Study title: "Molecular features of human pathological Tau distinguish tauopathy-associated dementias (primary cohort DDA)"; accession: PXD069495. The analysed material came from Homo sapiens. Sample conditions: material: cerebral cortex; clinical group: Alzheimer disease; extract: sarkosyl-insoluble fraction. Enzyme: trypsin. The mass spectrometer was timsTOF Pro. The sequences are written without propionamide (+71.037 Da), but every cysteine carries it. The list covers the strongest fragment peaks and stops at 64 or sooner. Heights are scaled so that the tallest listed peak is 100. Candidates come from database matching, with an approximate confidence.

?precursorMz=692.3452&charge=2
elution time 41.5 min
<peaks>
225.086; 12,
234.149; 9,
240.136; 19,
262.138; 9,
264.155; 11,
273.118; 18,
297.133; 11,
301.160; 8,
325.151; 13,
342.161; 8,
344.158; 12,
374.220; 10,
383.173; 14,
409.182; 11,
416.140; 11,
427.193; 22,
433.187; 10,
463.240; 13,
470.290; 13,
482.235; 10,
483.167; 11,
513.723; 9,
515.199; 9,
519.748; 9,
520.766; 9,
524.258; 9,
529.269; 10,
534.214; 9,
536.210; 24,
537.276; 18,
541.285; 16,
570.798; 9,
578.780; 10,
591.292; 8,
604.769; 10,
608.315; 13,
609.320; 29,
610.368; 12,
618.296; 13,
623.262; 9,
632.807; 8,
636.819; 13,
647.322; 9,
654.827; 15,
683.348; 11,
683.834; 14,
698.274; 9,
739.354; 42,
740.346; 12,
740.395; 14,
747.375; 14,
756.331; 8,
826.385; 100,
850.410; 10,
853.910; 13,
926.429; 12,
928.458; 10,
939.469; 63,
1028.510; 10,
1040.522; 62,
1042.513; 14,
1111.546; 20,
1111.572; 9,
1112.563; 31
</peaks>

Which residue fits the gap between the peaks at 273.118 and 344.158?
The gap amounts to 71.040; the matching residue is alanine (A) at residue mass 71.037.

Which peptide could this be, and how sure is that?
* GAGSATLSMAYAGAR, probability 99%

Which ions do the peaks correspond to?
273.118: b4
344.158: b5
374.220: y4
427.193: b6-18
520.766: y10^2+
537.276: y5
591.292: y6-17
608.315: y6
654.827: y14-18^2+
683.834: precursor-17^2+
739.354: y7
826.385: y8
939.469: y9
1040.522: y10
1111.546: y11